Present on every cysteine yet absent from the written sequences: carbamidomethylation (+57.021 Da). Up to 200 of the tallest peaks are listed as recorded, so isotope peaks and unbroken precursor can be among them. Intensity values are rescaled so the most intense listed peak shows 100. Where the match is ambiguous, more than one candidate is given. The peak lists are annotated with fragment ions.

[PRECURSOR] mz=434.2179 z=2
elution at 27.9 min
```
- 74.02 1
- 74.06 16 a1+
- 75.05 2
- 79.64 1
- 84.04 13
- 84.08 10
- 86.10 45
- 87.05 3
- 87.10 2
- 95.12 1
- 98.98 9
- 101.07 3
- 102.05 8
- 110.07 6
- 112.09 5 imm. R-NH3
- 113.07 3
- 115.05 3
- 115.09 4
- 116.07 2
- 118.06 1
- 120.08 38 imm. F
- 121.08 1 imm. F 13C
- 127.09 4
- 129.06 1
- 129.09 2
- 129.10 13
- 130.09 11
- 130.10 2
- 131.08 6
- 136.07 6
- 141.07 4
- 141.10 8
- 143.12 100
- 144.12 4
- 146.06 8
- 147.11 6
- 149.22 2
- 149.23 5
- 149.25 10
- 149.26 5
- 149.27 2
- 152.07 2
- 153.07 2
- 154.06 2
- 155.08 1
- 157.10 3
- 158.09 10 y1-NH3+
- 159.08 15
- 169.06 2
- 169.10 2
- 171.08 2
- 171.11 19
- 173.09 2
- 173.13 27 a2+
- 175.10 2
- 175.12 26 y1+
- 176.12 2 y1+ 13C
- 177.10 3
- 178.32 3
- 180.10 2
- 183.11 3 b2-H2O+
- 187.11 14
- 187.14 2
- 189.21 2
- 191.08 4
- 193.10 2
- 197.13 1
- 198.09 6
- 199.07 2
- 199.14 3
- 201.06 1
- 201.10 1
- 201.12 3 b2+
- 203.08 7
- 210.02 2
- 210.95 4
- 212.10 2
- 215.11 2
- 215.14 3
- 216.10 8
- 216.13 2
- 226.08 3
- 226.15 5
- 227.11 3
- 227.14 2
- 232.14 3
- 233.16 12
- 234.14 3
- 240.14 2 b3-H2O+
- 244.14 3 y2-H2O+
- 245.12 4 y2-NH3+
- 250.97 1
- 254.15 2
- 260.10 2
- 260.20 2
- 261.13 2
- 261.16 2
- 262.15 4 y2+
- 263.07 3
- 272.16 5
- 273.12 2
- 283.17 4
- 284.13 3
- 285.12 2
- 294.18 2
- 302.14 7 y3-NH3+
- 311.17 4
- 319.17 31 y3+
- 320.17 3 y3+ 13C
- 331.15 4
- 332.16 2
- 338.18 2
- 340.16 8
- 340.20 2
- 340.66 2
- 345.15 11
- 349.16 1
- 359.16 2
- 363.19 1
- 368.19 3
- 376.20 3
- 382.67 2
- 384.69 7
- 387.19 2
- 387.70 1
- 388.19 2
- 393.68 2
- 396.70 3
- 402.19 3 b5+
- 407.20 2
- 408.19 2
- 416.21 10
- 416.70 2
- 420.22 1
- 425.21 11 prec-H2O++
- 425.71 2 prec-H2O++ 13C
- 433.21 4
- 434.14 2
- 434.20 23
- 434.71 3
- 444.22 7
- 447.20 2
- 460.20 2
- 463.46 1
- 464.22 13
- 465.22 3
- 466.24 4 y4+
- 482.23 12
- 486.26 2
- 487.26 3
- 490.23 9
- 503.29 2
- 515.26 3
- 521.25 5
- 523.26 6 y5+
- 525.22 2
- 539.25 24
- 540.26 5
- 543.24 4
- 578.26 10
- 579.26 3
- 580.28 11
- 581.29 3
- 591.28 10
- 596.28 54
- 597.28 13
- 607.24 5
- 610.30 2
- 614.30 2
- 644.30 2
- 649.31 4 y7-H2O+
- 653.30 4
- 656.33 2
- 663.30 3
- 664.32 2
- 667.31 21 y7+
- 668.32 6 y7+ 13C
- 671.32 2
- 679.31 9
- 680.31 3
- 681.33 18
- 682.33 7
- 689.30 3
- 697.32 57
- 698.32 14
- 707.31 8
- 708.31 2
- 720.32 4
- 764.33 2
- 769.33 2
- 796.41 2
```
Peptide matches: {"TVGSGFGSR": 0.99}
PTMs: none
Calculated mass: 866.4246 Da
Mass error: -3.9 ppm
Matched intensity: 20%
Precursor neutral mass: 866.421 Da
Order taken from the database: T1-V2, G3-S4

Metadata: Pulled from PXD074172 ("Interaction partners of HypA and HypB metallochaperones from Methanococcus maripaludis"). Organism: Methanococcus maripaludis. Experimental condition: material: Strep-Tactin affinity-purified protein complexes. The proteins had been digested by trypsin. The experiment used Orbitrap Fusion Lumos as its mass spectrometer.